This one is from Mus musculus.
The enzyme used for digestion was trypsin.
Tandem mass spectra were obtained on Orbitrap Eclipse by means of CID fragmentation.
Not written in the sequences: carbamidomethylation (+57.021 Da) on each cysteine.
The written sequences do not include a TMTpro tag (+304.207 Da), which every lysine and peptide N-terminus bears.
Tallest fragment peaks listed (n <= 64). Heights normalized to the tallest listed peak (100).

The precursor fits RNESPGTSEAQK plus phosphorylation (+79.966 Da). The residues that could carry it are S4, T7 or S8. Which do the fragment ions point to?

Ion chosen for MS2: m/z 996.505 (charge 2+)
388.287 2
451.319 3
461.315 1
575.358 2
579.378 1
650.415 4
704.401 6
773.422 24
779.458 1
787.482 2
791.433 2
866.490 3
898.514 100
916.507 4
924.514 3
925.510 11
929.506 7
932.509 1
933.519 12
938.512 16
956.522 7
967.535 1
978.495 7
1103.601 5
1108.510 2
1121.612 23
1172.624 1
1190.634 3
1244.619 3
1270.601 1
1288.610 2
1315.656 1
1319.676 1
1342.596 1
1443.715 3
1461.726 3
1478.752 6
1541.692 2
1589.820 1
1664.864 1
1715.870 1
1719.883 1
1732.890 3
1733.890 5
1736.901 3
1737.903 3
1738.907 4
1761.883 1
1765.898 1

The peptide is RNES(ph)PGTSEAQK; the site is S4. A modification at S4 accounts for y6 at 967.535 and y8 at 1121.612, whereas one at T7 does not. It is S4, and not S8, that fits y5 at 866.490, y6 at 967.535 and y8 at 1121.612.

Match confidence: 99%
Fragment ions:
ion	m/z
y1	451.32
b1	461.32
b2	575.36
y2	579.38
y3	650.42
b3	704.40
b4-H3PO4	773.42
y4	779.46
y5	866.49
y6	967.54
y8-H2O	1103.60
b7-H2O	1108.51
y8	1121.61
y9-H3PO4	1190.63
b9-H3PO4	1244.62
y9-H2O	1270.60
y9	1288.61
b10-H3PO4	1315.66
y10-H3PO4	1319.68
b9	1342.60
b11-H3PO4	1443.72
b11	1541.69